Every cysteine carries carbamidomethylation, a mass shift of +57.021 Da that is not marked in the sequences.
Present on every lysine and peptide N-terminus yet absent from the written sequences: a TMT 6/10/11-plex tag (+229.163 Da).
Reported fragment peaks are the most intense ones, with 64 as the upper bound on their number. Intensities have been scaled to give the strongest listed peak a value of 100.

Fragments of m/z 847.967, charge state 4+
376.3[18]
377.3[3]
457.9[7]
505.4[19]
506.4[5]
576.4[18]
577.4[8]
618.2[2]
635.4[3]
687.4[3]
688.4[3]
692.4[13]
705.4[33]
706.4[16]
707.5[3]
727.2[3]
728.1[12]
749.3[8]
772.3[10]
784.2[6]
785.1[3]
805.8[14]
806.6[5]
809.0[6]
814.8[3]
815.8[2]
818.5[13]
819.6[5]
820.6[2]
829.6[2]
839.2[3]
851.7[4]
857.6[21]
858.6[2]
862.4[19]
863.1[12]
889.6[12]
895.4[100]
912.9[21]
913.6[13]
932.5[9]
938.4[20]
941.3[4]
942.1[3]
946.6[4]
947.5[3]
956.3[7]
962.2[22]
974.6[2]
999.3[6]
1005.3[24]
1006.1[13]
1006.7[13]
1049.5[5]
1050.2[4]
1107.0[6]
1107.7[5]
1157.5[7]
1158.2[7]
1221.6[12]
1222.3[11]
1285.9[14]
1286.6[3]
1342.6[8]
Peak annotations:
- y8, 863.1
- y19^2+, 946.6
- b6, 862.4
- b26^3+, 932.5
Match: TETTSLGSLPLPAGPPATAPARPLRLPSGNGY
ID confidence: 65%
Could also be: another sequence or form, probability 35%

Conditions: Origin (species): Homo sapiens. Sample conditions: run type: fraction series; strain: Jurkat; material: cells; health: T-cell acute lymphoblastic leukemia cell line; time: 4 hours; tmt channels: vehicle (DMSO) x3, ALV1 1 µM, ALV2 1 µM; fraction: 8. Proteolysis: trypsin. Instrument used: Orbitrap Fusion Lumos. Fragmentation used: CID. Fragments were measured at unit resolution, so match them within 0.5 m/z.